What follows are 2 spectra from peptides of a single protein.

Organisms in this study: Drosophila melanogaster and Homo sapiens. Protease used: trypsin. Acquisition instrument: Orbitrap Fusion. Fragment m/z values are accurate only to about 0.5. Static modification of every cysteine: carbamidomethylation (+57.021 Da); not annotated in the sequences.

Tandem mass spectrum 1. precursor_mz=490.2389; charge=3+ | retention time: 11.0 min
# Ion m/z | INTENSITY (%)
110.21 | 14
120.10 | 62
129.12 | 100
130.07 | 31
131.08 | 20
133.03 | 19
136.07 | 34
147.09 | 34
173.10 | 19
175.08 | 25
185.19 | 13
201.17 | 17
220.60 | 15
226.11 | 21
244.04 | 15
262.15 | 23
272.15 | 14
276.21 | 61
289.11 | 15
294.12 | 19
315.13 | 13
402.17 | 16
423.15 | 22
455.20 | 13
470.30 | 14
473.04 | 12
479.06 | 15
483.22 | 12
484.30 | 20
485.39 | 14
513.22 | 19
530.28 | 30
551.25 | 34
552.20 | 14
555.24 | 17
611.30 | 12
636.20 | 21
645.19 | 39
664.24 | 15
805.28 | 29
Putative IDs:
1) RHEQLCDQLNR | 0.99
Fragment annotation: 129.12 is a1 | 175.08 is y1 | 276.21 is b4(2+) or b2-H2O | 289.11 is y2 | 294.12 is b2 | 402.17 is y3 | 423.15 is b3 | 470.30 is b7(2+) | 484.30 is p-H2O(3+) | 513.22 is y4-NH3 | 530.28 is y4 | 551.25 is b4 | 552.20 is b4 iso1 | 645.19 is y5 | 664.24 is b5 | 805.28 is y6

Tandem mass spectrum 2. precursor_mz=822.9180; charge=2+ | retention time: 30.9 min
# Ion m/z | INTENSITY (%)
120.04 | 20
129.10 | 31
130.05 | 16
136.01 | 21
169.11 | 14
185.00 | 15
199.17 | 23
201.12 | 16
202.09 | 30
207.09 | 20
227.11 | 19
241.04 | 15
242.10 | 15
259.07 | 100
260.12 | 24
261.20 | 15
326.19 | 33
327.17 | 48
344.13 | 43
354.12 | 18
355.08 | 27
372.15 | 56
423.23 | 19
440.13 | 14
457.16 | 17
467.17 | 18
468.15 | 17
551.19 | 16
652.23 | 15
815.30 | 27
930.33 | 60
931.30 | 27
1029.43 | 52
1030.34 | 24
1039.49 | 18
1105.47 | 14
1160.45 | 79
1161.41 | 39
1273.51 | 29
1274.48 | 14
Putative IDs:
1) SNGLIMVDYTQYLK | 0.99
Fragment annotation: 129.10 is y1-H2O | 136.01 is imm(Y) | 185.00 is b2-NH3 | 202.09 is b2 | 241.04 is b3-H2O | 259.07 is b3 | 260.12 is y2 | 344.13 is a4 | 354.12 is b4-H2O | 355.08 is b4-NH3 | 372.15 is b4 | 423.23 is y3 | 457.16 is a5 | 467.17 is b5-H2O | 551.19 is y4 | 652.23 is y5 | 815.30 is y6 | 930.33 is y7 | 931.30 is y7 iso1 | 1029.43 is y8 | 1030.34 is y8 iso1 | 1160.45 is y9 | 1161.41 is y9 iso1 | 1273.51 is y10 | 1274.48 is y10 iso1

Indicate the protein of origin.
Protein suppressor of sable (su(sable), P22293, Drosophila melanogaster).

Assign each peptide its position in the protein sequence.
RHEQLCDQLNR (420-430), SNGLIMVDYTQYLK (620-633).

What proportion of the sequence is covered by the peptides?
Covered: 25 of 1325 residues = 2%.